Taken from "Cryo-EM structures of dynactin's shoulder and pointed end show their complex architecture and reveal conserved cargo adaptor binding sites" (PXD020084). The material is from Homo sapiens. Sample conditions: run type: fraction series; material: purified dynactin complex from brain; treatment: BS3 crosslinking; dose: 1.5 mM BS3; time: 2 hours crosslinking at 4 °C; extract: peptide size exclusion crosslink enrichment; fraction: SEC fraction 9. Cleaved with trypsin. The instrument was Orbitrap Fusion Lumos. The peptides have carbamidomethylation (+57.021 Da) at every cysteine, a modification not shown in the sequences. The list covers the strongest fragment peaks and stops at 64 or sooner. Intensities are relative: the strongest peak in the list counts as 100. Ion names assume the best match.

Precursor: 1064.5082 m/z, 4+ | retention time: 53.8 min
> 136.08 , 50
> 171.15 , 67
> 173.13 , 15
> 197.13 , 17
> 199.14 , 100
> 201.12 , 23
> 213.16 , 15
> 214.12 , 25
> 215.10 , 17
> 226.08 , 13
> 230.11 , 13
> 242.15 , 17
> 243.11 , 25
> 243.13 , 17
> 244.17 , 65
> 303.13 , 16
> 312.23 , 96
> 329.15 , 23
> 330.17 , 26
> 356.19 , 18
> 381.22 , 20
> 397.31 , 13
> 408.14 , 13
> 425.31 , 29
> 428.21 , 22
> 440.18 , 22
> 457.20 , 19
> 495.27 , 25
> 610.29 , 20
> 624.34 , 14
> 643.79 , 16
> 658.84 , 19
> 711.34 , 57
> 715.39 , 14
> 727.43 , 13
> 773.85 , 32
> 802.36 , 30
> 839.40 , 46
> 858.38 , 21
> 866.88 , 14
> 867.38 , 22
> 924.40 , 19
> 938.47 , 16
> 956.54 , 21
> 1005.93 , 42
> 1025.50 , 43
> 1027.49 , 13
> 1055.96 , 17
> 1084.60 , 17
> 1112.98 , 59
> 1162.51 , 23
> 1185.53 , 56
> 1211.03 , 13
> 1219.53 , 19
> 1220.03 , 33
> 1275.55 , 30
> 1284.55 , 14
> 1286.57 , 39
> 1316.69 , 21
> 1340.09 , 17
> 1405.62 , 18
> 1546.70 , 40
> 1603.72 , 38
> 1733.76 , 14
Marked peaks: 244.17: y2+ +PK, 381.22: y3+ +H, 495.27: y4+ +N, 610.29: y5+ +D, 711.34: y6+ +T, 839.40: y7+ +Q, 938.47: y8+ +V, 1025.50: y9+ +S, 1185.53: y10+ +C, 1286.57: y11+ +T, 643.79: y11++, 1546.70: y13+ +PY, 773.85: y13++, 1603.72: y14+ +G, 802.36: y14++, 866.88: y15++ +E, 924.40: y16++ +D, 1005.93: y17++ +Y, 1112.98: y19++ +DV, 1162.51: y20++ +V, 1219.53: y21++ +N, 1340.09: y23++ +IQ, 199.14: b2+ +VV, 312.23: b3+ +L, 425.31: b4+ +L, 727.43: b7+ +SNT, 956.54: b9+ +QT, 1084.60: b10+ +Q, 858.38: y15-NH3++, 1211.03: y21-NH3++, 1316.69: b12-H2O+, 171.15: a2+, 397.31: a4+, 173.13: int LS-CO, 201.12: int LS, 213.16: int VL, 214.12: int NV, 215.10: int VD, 230.11: int TQ, 242.15: int IQ, 243.11: int QN, 243.13: int IE, 303.13: int SNT, 329.15: int NVD, 330.17: int SIE, 356.19: int IQN, 408.14: int YDE, 428.21: int NVDV, 457.20: int QNVD, 136.08: Imm-Y, 867.38: y15++ 13C, 1220.03: y21++ 13C
ID: VVLLSNTQTQYSIEIQNVDVYDEGPYTCSVQTDNHPK
Conf.: firm, 99%
Modifications: only the fixed ones
Elemental formula: C184H284N48O66S
Mass error: -0.6 ppm
Matched intensity: 88%
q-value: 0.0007
Species: Homo sapiens
Residues whose order the peaks leave open: S5-T7, Q8-T9, Y11-E14, I15-Q16, D19-V20, P25-Y26, P36-K37